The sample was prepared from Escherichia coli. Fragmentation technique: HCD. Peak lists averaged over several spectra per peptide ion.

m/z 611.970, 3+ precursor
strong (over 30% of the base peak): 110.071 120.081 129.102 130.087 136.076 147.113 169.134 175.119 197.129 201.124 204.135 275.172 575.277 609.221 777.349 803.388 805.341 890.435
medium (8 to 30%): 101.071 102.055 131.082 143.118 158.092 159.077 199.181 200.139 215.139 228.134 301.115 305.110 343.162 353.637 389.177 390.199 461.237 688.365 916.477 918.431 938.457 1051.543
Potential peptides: {"ASNQGEPVILDINADAGK plus a sodium ion in place of a proton (+21.982 Da), site not determined": "99%"}
Species: Escherichia coli
Assigned peaks:
| m/z | ion |
|---|---|
| 777.349 | a8 |
| 147.113 | y1 |
| 275.172 | y3 |
| 129.102 | y1-H2O |
| 805.341 | b8 |
| 609.221 | b6 |
| 204.135 | y2 |
| 575.277 | y6 |
| 130.087 | y1-NH3 |
| 890.435 | a9 |
| 197.129 | internal-PV |
| 803.388 | y8 |
| 169.134 | internal-PV-CO |
| 461.237 | y5 |
| 390.199 | y4 |
| 200.139 | internal-IN-CO |
| 688.365 | y7 |
| 916.477 | y9 |
| 159.077 | b2 |
| 918.431 | b9 |
| 228.134 | internal-IN |
| 101.071 | Imm-Q |
| 301.115 | internal-NAD |
| 131.082 | a2 |
| 343.162 | internal-DIN |